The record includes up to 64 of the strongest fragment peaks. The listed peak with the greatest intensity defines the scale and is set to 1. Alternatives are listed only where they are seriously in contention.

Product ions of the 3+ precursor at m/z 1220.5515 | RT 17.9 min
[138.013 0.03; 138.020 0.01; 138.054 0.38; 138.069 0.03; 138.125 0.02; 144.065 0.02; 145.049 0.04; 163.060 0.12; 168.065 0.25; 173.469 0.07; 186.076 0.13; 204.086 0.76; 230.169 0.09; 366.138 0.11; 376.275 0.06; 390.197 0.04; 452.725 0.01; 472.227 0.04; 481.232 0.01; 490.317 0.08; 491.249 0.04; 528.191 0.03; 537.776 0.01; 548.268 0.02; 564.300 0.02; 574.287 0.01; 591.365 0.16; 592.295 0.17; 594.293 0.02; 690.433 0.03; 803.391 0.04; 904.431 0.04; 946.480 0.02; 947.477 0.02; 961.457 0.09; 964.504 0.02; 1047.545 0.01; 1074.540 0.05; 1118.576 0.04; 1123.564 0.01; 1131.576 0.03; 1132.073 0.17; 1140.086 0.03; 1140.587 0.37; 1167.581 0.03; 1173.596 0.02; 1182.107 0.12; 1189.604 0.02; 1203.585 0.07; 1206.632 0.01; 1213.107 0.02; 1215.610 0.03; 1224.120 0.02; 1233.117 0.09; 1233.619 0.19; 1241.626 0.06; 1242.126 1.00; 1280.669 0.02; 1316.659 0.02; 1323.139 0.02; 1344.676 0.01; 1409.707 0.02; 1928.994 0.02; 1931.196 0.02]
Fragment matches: y1 +K[TMT6plex] 376.28, y2 +N 490.32, y3 +T 591.37, y4 +V 690.43, y6 +C[Carbamidomethyl]N 964.50, y8 +EI 1206.63, b1 +[TMT6plex]-C[Carbamidomethyl] 390.20, b2 +T 491.25, b3 +T 592.30, b5 +PN 803.39, b6 +T 904.43, b7 +G 961.46, b8 +I 1074.54, b9 +E 1203.59, b10 +I 1316.66, y6-17 947.48, y8-17 1189.60, b3-18 574.29, a3 564.30, HexNAc fragment 138.05, HexNAc fragment 144.07, HexNAc-2H2O 168.07, HexNAc-H2O 186.08, HexNAc 204.09, HexHexNAc 366.14, Hex2HexNAc 528.19, Y0^2 1140.59, Y1^2 1242.13, intact tag 230.17
Proposed sequence: [TMT6plex]-C[Carbamidomethyl]TTPNTGIEIC[Carbamidomethyl]N[Glycan:HexNAc2Hex6]VTNK[TMT6plex] selected as M+1 [0.90]
Mods: a TMT 6/10/11-plex tag on the N-terminus, carbamidomethylation on C1, carbamidomethylation on C11, an N-glycan of composition HexNAc2Hex6 on N12 and a TMT 6/10/11-plex tag on K16 | Molecular formula: C141[13C]8H250N26[15N]2O72S2 | Matched intensity: 74% | Protein's organism: Chaetomium thermophilum | Order not shown by the fragments: P4-N5, C11-N12

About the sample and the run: Sample from Thermochaetoides thermophila. Recorded for this sample: strain: CGMCC 3.17990; material: mycelium; medium: CCM medium; time: 3 days growth; temperature: 30, 50 and 55 °C mixed in one TMT set; fraction: 4. Digested with trypsin. Spectra were acquired by HCD fragmentation; the instrument was Q Exactive Plus.